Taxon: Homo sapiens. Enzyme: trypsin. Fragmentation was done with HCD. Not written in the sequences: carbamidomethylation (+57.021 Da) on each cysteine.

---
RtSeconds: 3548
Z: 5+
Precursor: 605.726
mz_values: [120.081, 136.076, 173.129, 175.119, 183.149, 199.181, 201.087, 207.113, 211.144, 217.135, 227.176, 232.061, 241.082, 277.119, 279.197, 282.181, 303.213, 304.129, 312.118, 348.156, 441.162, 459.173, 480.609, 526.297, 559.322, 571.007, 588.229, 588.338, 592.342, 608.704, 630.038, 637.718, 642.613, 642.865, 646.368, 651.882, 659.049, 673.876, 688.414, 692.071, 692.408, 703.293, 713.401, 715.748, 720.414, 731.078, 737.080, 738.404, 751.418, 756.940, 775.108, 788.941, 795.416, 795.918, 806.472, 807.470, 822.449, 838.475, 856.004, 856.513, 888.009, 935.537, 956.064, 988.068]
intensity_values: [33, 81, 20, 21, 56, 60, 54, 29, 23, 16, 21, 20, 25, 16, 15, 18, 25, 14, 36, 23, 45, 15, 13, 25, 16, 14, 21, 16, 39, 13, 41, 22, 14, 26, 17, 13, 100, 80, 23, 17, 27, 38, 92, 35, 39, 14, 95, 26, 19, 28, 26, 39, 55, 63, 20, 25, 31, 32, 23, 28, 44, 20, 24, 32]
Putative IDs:
  EEAEFPIAYSIVVHHKIEM[Oxidation]LDRLLR (99%)
PTMs: oxidation on M19
Chemical formula: C137H218N36O39S
Monoisotopic mass: 3023.5903 Da
Explained intensity: 64%
Bonds covered: 13 of 24
From protein: Beta-1,3-galactosyl-O-glycosyl-glycoprotein beta-1,6-N-acetylglucosaminyltransferase (GCNT1, Q02742)
Position in protein: 117-141
Stretches of unproven order: E1-E4, F5-P6, K16-D21, R22-L24
Fragment matches:
175.119: y1 +R
279.197: y4^2 +RLL
651.882: y10^2
720.414: y11^2 +H
480.609: y11^3
788.941: y12^2 +H
526.297: y12^3
838.475: y13^2 +V
559.322: y13^3
888.009: y14^2 +V
592.342: y14^3
630.038: y15^3 +I
988.068: y16^2 +S
659.049: y16^3
713.401: y17^3 +Y
737.080: y18^3 +A
459.173: b4
703.293: b6 +FP
688.414: y11-CH4SO^2
756.940: y12-CH4SO^2
806.472: y13-CH4SO^2
956.064: y16-CH4SO^2
241.082: b2-H2O
312.118: b3-H2O
441.162: b4-H2O
588.229: b5-H2O
183.149: internal-PI-CO
199.181: internal-LL-CO
201.087: internal-EA
211.144: internal-PI
227.176: internal-LL
277.119: internal-EF
282.181: internal-PIA
348.156: internal-AEF
120.081: imm(F)
136.076: imm(Y)